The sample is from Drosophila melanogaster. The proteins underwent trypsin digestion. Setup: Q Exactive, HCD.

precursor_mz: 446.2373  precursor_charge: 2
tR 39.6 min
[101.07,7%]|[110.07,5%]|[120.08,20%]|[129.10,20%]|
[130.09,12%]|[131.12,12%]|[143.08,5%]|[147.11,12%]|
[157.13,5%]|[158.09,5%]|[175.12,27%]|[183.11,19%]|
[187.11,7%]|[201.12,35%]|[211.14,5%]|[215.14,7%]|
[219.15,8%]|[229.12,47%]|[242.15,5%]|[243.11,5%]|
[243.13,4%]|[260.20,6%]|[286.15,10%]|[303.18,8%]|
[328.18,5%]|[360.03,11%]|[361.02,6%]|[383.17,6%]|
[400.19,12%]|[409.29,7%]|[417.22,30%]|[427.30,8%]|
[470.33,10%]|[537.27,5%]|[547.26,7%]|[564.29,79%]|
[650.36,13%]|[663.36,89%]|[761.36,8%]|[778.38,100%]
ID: IDVFNQR [very high]
Mass error: -1.1 ppm; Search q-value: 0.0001
Marked peaks:
ion	m/z
y6	778.38
y5	663.36
y4	564.29
b2	229.12
a2	201.12
y3	417.22
y1	175.12
immonium F	120.08
y3-NH3	400.19
y2-NH3	286.15
y6-NH3	761.36
y2	303.18
immonium Q	101.07
y4-NH3	547.26
y1-NH3	158.09
internal-NQ	243.11
b3	328.18